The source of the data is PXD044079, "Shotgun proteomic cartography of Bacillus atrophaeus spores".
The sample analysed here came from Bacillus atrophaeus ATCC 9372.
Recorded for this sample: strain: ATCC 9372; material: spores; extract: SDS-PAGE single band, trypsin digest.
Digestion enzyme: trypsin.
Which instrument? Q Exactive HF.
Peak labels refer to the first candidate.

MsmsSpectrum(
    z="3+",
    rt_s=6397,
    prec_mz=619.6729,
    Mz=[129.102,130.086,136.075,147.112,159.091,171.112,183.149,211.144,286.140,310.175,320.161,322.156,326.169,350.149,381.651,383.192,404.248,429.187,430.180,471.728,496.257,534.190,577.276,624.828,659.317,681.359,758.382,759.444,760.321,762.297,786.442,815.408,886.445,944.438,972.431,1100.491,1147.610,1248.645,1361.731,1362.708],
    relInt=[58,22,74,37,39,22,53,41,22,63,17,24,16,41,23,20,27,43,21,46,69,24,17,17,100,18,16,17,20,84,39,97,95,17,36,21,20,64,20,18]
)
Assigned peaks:
ion	m/z
y1 +K	147.112
y3 +KE	404.248
y9	1147.610
y10 +T	1248.645
y10++	624.828
y11 +I	1361.731
y13++ +PL	786.442
b2 +IG	171.112
b3 +D	286.140
b4 +P	383.192
y1-H2O	129.102
y1-NH3	130.086
internal DPL	326.169
Best match: IGDPLITC[Carbamidomethyl]DLELIKEK - 99%
Mods: carbamidomethylation on C8
Molecular formula: C82H141N19O27S
Monoisotopic mass: 1855.9965 Da
Explained intensity: 25%
Bond coverage: 8 of 15
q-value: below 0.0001
Protein: Phosphotransferase system enzyme IIA component (BATR1942_08975, A0ABM5LXX6)
Position in protein: 113-128
Species: Bacillus atrophaeus
Observed mass: 1855.997 Da
Stretches of unproven order: I1-G2, C8-I13, K14-E15